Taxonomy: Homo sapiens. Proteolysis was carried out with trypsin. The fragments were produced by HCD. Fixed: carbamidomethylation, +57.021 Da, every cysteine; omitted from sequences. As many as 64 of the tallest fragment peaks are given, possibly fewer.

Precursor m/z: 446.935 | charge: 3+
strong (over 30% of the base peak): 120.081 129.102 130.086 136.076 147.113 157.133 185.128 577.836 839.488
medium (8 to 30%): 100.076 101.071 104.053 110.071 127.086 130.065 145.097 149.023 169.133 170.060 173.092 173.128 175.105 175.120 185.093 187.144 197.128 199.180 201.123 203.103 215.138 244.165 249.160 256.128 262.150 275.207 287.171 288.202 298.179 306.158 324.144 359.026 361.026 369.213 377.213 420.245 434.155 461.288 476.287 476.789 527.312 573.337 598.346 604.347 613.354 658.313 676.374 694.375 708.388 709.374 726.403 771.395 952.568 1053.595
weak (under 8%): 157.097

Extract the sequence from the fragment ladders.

The precursor ion (m/z 446.935, charge 3+) has a neutral mass of 1337.783 Da.

y series, C-terminal residue first, counted from water plus a proton (19.018):
y1 147.113: +128.095 = K
y2 275.207: +128.094 = K
y3 461.288: +186.081 = W
y4 598.346: +137.058 = H
y5 726.403: +128.057 = Q
y6 839.488: +113.085 = L/I
y7 952.568: +113.080 = L/I
Whole peptide (MH+) minus the last y ion: 386.22 = an unresolved gap

Together the steps give [386.22]LLQHWKK, with each open stretch written as its mass. Read L as L or I.

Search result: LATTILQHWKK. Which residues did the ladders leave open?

386.22 Da is LATT, whose residues add up to 386.217.
The whole peptide comes to 1337.782 Da, against 1337.783 measured.

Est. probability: 0.99
Fragment assignments: 147.113 y1+ | 275.207 y2+ | 461.288 y3+ | 598.346 y4+ | 726.403 y5+ | 839.488 y6+ | 420.245 y6++ | 952.568 y7+ | 476.789 y7++ | 527.312 y8++ | 577.836 y9++ | 613.354 y10++ | 185.128 b2+ | 129.102 y1-H2O+ | 130.086 y1-NH3+ | 709.374 y5-NH3+ | 604.347 y10-H2O++ | 369.213 b4-H2O+ | 157.133 a2+ | 145.097 int. AT-CO | 173.092 int. AT | 185.093 int. TT-H2O | 187.144 int. TI-CO | 197.128 int. TI-H2O | 203.103 int. TT | 215.138 int. TI | 324.144 int. HW | 101.071 immonium Q | 110.071 immonium H